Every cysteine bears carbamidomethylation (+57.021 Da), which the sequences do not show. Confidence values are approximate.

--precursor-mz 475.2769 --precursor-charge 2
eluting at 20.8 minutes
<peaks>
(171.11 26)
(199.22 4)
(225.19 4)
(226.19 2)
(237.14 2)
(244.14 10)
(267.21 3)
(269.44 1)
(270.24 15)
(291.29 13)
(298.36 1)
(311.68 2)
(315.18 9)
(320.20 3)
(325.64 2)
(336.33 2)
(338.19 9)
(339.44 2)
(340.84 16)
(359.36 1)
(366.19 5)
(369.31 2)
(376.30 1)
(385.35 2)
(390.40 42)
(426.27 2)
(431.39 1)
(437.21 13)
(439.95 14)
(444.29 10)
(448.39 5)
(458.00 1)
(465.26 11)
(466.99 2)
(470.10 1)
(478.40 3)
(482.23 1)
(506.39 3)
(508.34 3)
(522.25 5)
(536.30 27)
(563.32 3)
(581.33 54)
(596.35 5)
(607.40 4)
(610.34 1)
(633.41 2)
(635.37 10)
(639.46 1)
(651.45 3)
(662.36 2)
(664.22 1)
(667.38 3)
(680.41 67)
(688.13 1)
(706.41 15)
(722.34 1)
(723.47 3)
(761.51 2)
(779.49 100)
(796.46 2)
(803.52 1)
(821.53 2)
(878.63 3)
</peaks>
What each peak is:
- y2, 244.14
- y3, 315.18
- y4, 444.29
- y5, 581.33
- y5²⁺, 291.29
- y6, 680.41
- y6²⁺, 340.84
- y7, 779.49
- y7²⁺, 390.40
- y8, 878.63
- y8²⁺, 439.95
- b2, 171.11
- b3, 270.24
- b5, 506.39
- b6, 635.37
- b7, 706.41
- y4-H2O, 426.27
- y5-H2O, 563.32
- a5, 478.40
- a6, 607.40
Likeliest peptide: AVVVHEAPK (almost certain, 99%)
PTMs: none | Elemental formula: C43H72N12O12 | Precursor mass error: -0.0 ppm | Matched intensity: 74% | Neutral mass: 948.539 Da | Residues the ladder does not order: P8-K9

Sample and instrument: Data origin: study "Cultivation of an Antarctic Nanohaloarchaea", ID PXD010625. Sample conditions: run type: fraction series; organism: Candidatus Nanohaloarchaeum antarcticus with Halorubrum lacusprofundi (enrichment co-culture); material: cells (whole cell protein extract); extract: SDS-PAGE gel slice, in-gel trypsin digest; fraction: gel slice below 52 kDa. Proteolytic enzyme: trypsin. Data were collected on Orbitrap Fusion Lumos. MS2 resolution: low (0.5 m/z tolerance).